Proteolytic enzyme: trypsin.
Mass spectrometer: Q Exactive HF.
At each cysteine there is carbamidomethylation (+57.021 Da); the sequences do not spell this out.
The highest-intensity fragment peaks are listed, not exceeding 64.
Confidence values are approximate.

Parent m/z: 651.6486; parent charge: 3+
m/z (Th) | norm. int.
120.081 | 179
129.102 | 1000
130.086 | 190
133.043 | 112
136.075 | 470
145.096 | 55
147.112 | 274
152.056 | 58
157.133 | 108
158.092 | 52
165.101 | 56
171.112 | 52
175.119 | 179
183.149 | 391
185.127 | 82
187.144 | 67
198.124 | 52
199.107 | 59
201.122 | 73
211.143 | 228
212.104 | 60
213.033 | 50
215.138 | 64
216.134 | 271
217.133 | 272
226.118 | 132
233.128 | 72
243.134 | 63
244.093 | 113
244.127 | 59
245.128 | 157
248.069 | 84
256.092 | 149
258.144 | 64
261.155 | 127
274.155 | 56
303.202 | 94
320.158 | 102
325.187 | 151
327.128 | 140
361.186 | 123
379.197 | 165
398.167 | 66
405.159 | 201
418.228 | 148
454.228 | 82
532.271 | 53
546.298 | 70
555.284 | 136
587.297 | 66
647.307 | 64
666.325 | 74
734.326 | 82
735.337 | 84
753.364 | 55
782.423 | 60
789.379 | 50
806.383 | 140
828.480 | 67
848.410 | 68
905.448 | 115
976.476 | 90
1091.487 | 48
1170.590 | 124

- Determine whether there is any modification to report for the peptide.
  The answer is yes: deamidation on N13.

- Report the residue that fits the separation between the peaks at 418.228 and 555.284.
  The gap equals 137.056 and corresponds to histidine (H), which has a residue mass of 137.059.

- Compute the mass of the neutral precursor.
  Using (m/z − 1.00728) × 3, the mass is 1951.924 Da.

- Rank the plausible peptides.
  SKYPFCPQYVQHN[+0.9840]GVK [99%]

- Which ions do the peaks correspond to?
  147.112 -> y1+, 303.202 -> y3+, 418.228 -> y4+, 555.284 -> y5+, 1170.590 -> y10+, 216.134 -> b2+, 379.197 -> b3+, 129.102 -> y1-H2O+, 130.086 -> y1-NH3+, 666.325 -> y6-NH3+, 198.124 -> b2-H2O+, 199.107 -> b2-NH3+, 361.186 -> b3-H2O+, 405.159 -> internal PFC, 753.364 -> internal PQYVQH, 120.081 -> Imm-F, 133.043 -> Imm-C(cam), 136.075 -> Imm-Y

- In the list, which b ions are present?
  b2 and b3.

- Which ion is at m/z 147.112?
  mz=147.112; ion=y1+; description=the last residue (K), charge 1+

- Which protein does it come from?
  UDP-N-acetylenolpyruvoylglucosamine reductase (murB, B4F1H7, Proteus mirabilis), residues 248 to 263.